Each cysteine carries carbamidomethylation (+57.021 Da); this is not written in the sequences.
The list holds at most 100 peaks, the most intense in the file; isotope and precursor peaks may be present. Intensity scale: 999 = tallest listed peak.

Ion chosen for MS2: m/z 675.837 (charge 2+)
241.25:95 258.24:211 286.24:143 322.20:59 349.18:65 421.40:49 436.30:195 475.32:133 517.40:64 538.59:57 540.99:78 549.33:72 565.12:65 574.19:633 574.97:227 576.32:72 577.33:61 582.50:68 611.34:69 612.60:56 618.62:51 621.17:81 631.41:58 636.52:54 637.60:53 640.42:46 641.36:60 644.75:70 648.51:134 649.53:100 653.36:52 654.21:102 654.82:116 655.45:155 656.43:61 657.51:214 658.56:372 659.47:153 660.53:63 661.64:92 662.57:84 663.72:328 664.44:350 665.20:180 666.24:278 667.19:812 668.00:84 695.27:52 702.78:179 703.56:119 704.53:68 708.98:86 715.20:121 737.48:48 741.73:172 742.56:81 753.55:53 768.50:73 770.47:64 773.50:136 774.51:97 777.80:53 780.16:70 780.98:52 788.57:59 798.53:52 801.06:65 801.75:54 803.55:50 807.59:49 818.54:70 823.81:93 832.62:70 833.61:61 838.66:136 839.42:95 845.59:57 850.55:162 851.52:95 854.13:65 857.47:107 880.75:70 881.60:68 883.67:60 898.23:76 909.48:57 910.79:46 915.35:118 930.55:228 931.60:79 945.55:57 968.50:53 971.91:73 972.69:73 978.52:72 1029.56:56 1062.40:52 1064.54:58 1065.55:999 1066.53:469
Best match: WVSQWDISTTK - 0.99
Elemental formula: C62H91N15O19; Share of listed intensity explained: 29%; Observed mass: 1349.659 Da
Peak assignments: {"258.24": "a(2)", "286.24": "b(2)", "436.30": "y(4)", "549.33": "y(5)", "664.44": "y(6)", "667.19": "precursor-18^2", "850.55": "y(7)", "851.52": "y(7) iso1", "978.52": "y(8)", "1065.55": "y(9)", "1066.53": "y(9) iso1"}

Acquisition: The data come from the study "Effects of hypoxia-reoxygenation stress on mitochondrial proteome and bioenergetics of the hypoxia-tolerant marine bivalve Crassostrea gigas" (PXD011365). Source organism: Magallana gigas. The sample: material: gill mitochondria; extract: phosphoprotein-enriched mitochondrial proteins. The proteins underwent trypsin digestion. Fragment tolerance: 0.5 m/z.